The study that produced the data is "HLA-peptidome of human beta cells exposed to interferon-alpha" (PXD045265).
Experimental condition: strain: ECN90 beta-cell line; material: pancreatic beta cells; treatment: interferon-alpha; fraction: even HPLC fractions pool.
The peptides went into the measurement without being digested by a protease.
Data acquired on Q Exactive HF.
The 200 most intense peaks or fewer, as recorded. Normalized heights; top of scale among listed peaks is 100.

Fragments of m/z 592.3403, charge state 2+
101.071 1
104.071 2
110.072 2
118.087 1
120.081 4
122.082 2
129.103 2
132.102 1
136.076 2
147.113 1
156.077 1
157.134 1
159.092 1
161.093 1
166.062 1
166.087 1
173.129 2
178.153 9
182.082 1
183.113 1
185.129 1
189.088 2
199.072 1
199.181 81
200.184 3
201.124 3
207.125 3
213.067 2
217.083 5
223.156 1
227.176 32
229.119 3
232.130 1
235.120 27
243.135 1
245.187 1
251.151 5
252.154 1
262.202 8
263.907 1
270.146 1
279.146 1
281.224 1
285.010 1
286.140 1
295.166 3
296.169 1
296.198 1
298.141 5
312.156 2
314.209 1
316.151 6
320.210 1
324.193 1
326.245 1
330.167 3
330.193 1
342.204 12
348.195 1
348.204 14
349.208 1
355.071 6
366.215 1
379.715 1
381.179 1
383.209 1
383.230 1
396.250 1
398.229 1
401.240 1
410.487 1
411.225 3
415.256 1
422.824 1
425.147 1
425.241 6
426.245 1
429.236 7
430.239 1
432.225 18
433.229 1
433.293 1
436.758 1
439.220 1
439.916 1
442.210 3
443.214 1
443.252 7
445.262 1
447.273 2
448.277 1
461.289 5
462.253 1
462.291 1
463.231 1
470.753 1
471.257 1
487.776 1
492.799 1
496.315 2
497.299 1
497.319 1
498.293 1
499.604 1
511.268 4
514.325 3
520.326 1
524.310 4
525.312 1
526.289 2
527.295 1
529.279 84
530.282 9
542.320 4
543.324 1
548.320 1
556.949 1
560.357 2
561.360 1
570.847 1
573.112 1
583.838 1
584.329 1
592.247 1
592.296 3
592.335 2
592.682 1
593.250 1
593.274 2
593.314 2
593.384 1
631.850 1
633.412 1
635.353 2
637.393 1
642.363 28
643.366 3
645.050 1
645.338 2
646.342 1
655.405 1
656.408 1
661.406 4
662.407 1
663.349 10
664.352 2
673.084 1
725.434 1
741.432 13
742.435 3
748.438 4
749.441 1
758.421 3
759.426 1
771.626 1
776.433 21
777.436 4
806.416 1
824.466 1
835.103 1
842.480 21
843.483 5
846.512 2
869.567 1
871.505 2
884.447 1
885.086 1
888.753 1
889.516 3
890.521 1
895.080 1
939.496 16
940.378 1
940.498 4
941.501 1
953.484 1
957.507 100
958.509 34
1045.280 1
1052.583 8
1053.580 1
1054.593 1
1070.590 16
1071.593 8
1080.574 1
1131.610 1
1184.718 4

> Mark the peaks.
y1 182.082, y2 295.166, y3 432.225, y4 529.279, y5 642.363, y6 741.432, y7 842.480, y8 957.507, y9 1070.590, b2 227.176, b3 342.204, b4 443.252, b5 542.320, b6 655.405, b8 889.516, b8(2+) 445.262, y4-H2O 511.268, y7-H2O 824.466, y8-H2O 939.496, y9-H2O 1052.583, b3-H2O 324.193, b4-H2O 425.241, b5-H2O 524.310, b6-H2O 637.393, b8-H2O 871.505, b9-H2O(2+) 492.799, a2 199.181, a3 314.209, a4 415.256, a5 514.325, int TV-CO 173.129, int TV-H2O 183.113, int DT-CO 189.088, int DT-H2O 199.072, int TV 201.124, int PH-CO 207.125, int DT 217.083, int HL-CO 223.156, int LD 229.119, int PH 235.120, int HL 251.151, int DTV-H2O 298.141, int LDT-H2O 312.156, int DTV 316.151, int LDT 330.167, int LPH 348.204, int LDTV 429.236, int VLPH 447.273, int LPHL 461.289, immonium H 110.072, immonium Y 136.076, a2 13C 200.184, int HL 13C 252.154, y2 13C 296.169, int LPH 13C 349.208, b4-H2O 13C 426.245, int LDTV 13C 430.239, y3 13C 433.229, int VLPH 13C 448.277, int LPHL 13C 462.291, b5-H2O 13C 525.312, y4 13C 530.282, b5 13C 543.324, y5 13C 643.366, b6 13C 656.408, y6 13C 742.435, y7 13C 843.483, b8 13C 890.521, y8-H2O 13C 940.498, y8-H2O 13C2 941.501, y8 13C 958.509, y9-H2O 13C 1053.580, y9-H2O 13C2 1054.593, y9 13C 1071.593

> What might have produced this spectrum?
LLDTVLPHLY
Posterior probability: 99%

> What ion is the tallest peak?
m/z 957.507 is labelled y8, which refers to the last 8 residues (DTVLPHLY), charge 1+.

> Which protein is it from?
Cullin-associated NEDD8-dissociated protein 1 (CAND1, Q86VP6), residues 1044 to 1053.